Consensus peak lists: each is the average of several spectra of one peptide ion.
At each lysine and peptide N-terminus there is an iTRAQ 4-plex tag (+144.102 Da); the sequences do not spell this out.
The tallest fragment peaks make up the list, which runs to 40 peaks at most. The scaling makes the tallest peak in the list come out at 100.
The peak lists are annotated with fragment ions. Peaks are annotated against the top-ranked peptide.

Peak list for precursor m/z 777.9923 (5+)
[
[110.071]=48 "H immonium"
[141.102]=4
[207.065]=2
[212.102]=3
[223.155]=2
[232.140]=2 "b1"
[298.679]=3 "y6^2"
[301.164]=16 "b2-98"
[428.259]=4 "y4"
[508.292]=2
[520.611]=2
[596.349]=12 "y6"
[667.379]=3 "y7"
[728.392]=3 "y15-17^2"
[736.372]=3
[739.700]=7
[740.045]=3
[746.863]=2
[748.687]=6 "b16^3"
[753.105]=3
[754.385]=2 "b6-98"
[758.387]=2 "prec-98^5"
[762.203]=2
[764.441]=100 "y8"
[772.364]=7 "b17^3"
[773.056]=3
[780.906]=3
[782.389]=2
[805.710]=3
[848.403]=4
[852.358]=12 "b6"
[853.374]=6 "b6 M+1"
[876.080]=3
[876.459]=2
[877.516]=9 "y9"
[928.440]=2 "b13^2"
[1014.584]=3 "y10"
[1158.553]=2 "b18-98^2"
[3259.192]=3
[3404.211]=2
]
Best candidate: SS[+79.9663]PQLDPLRKS[+79.9663]PTMEQAVQTASAHLPAPAPVGR
Confidence: uncertain
Other contenders: S[+79.9663]SPQLDPLRKS[+79.9663]PTMEQAVQTASAHLPAPAPVGR - outside chance; SS[+79.9663]PQLDPLRKSPT[+79.9663]MEQAVQTASAHLPAPAPVGR - outside chance
The doubt is over which residue is modified.

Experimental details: The sample analysed here came from Mus musculus. Fragmentation method: HCD.